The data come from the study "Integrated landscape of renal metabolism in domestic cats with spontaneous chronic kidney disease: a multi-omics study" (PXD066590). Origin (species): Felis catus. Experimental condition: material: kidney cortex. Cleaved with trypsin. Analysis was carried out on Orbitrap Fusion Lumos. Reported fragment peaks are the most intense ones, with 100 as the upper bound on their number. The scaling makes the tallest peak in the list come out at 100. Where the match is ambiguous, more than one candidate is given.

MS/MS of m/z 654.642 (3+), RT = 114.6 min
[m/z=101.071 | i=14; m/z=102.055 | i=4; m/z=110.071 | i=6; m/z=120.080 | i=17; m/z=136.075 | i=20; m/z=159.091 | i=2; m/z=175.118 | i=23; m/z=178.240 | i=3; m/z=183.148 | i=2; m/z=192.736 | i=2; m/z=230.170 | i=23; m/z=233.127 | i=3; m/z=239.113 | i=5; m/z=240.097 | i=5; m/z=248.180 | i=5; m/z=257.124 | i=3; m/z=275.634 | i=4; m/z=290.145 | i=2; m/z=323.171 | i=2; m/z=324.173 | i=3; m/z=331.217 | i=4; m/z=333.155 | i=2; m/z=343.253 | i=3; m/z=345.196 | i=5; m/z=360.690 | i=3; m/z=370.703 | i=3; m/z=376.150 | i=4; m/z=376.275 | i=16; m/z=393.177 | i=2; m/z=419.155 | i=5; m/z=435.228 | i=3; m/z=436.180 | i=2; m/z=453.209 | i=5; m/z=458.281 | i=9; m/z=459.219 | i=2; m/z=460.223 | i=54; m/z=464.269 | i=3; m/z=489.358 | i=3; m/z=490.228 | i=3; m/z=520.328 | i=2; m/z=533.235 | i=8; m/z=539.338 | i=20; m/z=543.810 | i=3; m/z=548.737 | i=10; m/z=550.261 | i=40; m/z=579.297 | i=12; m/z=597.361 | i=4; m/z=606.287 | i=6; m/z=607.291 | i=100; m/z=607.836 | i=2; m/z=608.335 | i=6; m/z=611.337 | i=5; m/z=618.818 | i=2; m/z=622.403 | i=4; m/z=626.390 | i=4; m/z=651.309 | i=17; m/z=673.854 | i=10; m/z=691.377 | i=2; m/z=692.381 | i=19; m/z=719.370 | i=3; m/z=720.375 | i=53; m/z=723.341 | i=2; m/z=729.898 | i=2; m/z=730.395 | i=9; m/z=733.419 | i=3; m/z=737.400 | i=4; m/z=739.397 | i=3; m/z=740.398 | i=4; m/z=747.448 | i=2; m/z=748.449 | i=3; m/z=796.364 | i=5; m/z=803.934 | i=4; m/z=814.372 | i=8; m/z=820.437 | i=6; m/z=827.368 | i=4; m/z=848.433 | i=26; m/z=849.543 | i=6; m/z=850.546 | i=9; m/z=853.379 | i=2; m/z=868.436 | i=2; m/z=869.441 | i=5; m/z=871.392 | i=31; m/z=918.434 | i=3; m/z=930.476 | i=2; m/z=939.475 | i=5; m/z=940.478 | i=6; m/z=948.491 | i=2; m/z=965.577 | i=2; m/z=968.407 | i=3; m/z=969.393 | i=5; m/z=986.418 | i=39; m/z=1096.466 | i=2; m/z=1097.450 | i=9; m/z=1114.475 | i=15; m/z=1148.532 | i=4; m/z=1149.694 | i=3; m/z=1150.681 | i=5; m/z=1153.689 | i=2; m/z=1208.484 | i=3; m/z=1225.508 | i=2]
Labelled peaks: 607.291 -> b3, 460.223 -> b2, 720.375 -> b4, 550.261 -> y4, 986.418 -> y8, 871.392 -> y7, 848.433 -> b5, 175.118 -> y1, 230.170 -> intact tag, 136.075 -> imm. Y, 692.381 -> a4, 651.309 -> y5, 120.080 -> imm. F, 1114.475 -> y9, 101.071 -> imm. Q, 579.297 -> a3, 548.737 -> y9-H2O++, 1097.450 -> y9-NH3, 533.235 -> y4-NH3, 814.372 -> y6, 820.437 -> a5, 345.196 -> b1, 453.209 -> y3, 969.393 -> y8-NH3, 796.364 -> y6-H2O, 275.634 -> y4++, 376.150 -> internal PYD, 1148.532 -> b8, 257.124 -> internal QQ, 968.407 -> y8-H2O, 1096.466 -> y9-H2O, 1225.508 -> y10-NH3, 853.379 -> y7-H2O, 436.180 -> y3-NH3, 290.145 -> y2
First choice: [TMT6plex]-DDFLQQN[Deamidated]GYTPYDR (99%)
PTMs: a TMT 6/10/11-plex tag on the N-terminus and deamidation on N7; Chemical formula: C84[13C]4H125N20[15N]O30; Calculated mass: 1960.9006 Da; Explained intensity: 69%; Backbone bonds with an ion: 13 of 13; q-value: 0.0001; From protein: V-type proton ATPase catalytic subunit A (ATP6V1A, A0ABI7XGE4); Organism: Felis catus; Observed mass: 1960.904 Da; Stretches of unproven order: none